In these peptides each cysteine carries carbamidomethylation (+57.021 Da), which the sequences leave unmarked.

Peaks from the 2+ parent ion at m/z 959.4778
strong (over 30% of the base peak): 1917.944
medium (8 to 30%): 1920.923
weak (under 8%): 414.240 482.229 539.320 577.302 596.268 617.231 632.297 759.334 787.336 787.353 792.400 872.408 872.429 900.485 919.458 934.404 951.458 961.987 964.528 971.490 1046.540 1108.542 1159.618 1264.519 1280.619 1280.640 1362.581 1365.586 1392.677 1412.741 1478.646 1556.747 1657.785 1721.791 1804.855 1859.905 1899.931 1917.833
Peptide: IFTFETAHVLYNYDGK [very strong]
Molecular formula: C91H128N20O26 | Theoretical neutral mass: 1916.9309 Da | Share of listed intensity explained: 67% | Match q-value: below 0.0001 | Organism: Chryseobacterium nematophagum
Annotated peaks:
precursor: 1917.944
y14: 1657.785
y9: 1108.542
y5: 596.268
y7: 872.408
y15: 1804.855
b10: 1159.618
y4: 482.229
b9: 1046.540
y6: 759.334
y11: 1280.619
y13: 1556.747
y8: 971.490
b7-H2O: 792.400
y11-NH3++: 632.297

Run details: Origin (species): Chryseobacterium nematophagum. Sample conditions: material: culture supernatant (secreted proteins); time: overnight culture; extract: TCA precipitation. Protease for the digest: trypsin. The data come from timsTOF HT.